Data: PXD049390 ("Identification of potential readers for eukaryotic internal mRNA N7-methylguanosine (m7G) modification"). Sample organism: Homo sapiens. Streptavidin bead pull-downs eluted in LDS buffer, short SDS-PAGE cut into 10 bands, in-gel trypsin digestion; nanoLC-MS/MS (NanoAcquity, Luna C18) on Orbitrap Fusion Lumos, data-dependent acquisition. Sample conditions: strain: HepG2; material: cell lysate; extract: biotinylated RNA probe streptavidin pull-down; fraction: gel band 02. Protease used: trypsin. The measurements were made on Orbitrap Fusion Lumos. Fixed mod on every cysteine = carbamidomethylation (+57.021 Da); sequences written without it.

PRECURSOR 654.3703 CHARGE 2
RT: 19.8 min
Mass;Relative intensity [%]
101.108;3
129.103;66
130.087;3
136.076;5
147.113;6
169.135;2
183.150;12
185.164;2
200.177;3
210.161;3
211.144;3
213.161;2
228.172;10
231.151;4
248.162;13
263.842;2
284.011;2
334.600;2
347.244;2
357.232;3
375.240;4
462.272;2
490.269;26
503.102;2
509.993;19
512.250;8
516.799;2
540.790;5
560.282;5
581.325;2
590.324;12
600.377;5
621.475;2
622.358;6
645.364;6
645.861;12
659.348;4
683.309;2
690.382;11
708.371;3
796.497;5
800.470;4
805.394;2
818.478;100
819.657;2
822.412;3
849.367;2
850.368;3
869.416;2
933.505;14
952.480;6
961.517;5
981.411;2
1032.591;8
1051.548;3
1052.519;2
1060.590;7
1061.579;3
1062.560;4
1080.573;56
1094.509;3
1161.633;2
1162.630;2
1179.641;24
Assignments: y1+ +K (147.113); y2+ +T (248.162); y6+ (600.377); y8+ +PV (796.497); y9+ +D[+21.9819] (933.505); y10+ +F (1080.573); y10++ (540.790); y11+ +V (1179.641); y11++ (590.324); b2+ +KV (228.172); b3+ +F (375.240); b4+ +D[+21.9819] (512.250); b6+ +PV (708.371); b9+ +PVG (961.517); b10+ +V (1060.590); b11+ +T (1161.633); b11++ (581.325); y1-H2O+ (129.103); y1-NH3+ (130.087); y10-H2O+ (1062.560); b2-H2O+ (210.161); b2-NH3+ (211.144); b3-H2O+ (357.232); a1+ (101.108); a2+ (200.177); a3+ (347.244); a10+ (1032.591); parent-H2O++ (645.364); parent-NH3++ (645.861); b11+ M+1 (1162.630)
Proposed peptide: KVFDPVPVGVTK + a sodium ion in place of a proton (+21.982 Da) (site open) - fairly confident
From protein: ATP-dependent RNA helicase A (DHX9, Q08211); Position in protein: 697-708; Observed mass: 1306.726 Da